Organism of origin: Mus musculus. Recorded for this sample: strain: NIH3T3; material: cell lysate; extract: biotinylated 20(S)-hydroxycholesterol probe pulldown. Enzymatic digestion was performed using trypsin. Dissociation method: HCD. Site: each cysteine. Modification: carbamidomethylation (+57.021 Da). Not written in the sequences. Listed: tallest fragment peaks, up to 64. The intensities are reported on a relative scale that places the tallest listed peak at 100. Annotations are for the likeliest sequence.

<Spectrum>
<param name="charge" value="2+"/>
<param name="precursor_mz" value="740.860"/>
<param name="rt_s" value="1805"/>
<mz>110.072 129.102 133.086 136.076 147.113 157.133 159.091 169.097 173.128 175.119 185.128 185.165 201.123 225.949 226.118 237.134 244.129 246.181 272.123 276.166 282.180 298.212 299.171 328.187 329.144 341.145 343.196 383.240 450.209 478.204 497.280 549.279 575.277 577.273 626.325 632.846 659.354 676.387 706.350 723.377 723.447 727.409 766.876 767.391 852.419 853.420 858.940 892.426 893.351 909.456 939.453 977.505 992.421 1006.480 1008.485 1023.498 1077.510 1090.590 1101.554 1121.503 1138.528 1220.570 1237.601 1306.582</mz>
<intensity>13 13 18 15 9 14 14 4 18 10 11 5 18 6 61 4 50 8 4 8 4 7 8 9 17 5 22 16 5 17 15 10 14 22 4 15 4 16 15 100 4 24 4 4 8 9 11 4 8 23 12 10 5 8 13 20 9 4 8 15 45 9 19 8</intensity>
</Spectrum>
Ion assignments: {"imm H": 110.072, "y1-18": 129.102, "y1": 147.113, "imm W": 159.091, "b2-18": 226.118, "HV internal": 237.134, "b2": 244.129, "y2": 246.181, "IVD internal": 328.187, "VDN internal": 329.144, "PEN internal": 341.145, "b3": 343.196, "y3": 383.240, "PENH internal": 478.204, "y4": 497.280, "PENHV internal": 577.273, "y5": 626.325, "y6-17": 706.350, "y6": 723.377, "y7-17": 892.426, "y7": 909.456, "y8-17": 1006.480, "y8": 1023.498, "y9-17": 1121.503, "y9": 1138.528, "y10-17": 1220.570, "y10": 1237.601}
Candidate peptides:
#1 [+43.0058]-SIVDNWPENHVK, strong, 85%
Modifications: carbamylation on the N-terminus
Elemental formula: C65H97N19O21
Monoisotopic mass: 1479.7106 Da
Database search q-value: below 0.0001
Order not fixed by the main ion series: S1-I2